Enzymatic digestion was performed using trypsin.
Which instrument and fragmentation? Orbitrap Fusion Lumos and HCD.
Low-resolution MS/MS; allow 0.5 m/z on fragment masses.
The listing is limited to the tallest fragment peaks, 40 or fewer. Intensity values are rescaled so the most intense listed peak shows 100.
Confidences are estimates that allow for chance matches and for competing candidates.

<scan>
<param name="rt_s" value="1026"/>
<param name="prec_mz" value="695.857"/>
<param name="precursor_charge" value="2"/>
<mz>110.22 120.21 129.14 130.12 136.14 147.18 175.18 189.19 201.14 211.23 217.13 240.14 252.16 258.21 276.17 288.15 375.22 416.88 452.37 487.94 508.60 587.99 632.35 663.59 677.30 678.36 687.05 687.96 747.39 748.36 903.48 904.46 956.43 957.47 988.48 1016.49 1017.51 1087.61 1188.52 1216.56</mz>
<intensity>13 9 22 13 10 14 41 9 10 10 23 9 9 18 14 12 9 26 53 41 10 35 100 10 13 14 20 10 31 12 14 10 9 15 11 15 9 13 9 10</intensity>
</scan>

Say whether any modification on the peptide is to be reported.
No modifications to list.

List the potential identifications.
SEAEARPTNFIR - confident, 99%

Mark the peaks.
imm(F) 120.21 | y1 175.18 | a2 189.19 | b2 217.13 | y2 or b3 288.15 | y7(2+) 452.37 | y8(2+) or b5 487.94 | y10(2+) 587.99 | y5-18 632.35 | parent-18(2+) 687.05 | y6 747.39 | y6+i 748.36 | y7 903.48 | y7+i 904.46 | b9 956.43 | y8-17 957.47 | a11 1188.52 | b11 1216.56

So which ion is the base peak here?
m/z 632.35 represents y5-18, namely the last 5 residues (TNFIR), charge 1+ after loss of water.

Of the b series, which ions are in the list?
b2, b9 and b11.